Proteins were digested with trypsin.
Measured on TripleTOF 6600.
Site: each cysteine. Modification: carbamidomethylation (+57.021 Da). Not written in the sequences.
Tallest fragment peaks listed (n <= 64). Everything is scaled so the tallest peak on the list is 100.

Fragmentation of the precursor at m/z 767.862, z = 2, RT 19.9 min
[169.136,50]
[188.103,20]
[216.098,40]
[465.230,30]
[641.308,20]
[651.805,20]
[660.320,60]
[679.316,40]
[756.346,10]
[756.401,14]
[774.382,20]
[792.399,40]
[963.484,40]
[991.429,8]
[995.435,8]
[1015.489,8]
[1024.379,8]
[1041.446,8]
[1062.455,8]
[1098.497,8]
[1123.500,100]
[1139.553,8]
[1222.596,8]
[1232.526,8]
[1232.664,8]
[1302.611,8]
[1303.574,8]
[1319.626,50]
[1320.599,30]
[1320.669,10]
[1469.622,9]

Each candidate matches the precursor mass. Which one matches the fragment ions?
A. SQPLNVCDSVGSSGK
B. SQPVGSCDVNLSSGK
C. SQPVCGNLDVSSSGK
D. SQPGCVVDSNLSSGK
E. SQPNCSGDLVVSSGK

SQPVCGNLDVSSSGK, candidate C.

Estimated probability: 99%
Ion assignments:
a2: 188.103
b2: 216.098
y5: 465.230
int(PVCGNL): 641.308
y13-NH3^2: 651.805
y13^2: 660.320
y7: 679.316
y8: 792.399
y10: 963.484
y11: 1123.500
y12: 1222.596
y13-NH3: 1302.611
y13: 1319.626